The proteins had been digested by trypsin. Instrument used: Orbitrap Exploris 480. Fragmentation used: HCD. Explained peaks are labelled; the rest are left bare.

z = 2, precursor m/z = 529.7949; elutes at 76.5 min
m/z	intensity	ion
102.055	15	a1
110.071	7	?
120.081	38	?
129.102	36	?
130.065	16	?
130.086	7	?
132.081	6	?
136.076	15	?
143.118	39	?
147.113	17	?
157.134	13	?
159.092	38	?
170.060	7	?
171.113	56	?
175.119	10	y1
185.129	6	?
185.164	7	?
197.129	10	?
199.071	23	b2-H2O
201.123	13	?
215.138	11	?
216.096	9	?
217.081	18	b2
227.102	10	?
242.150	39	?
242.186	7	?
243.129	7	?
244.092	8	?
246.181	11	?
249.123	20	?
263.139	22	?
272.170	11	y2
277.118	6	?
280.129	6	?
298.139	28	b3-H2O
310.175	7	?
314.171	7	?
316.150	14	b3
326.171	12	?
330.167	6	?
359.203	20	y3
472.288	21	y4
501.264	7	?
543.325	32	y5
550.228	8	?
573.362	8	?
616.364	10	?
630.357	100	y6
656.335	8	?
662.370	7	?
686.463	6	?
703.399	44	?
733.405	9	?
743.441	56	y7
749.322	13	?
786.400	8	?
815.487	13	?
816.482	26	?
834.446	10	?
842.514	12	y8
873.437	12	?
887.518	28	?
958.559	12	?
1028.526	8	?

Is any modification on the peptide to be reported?
No, none to report.

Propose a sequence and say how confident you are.
ESVLSAISPR (prob. 99%)
Probably co-isolated: VAALSAAIDVK [z=2] - y1 147.113, b2 171.113, b3 242.150, y2 246.181, y6 616.364, y7 703.399, y8 816.482, y9 887.518, y10 958.559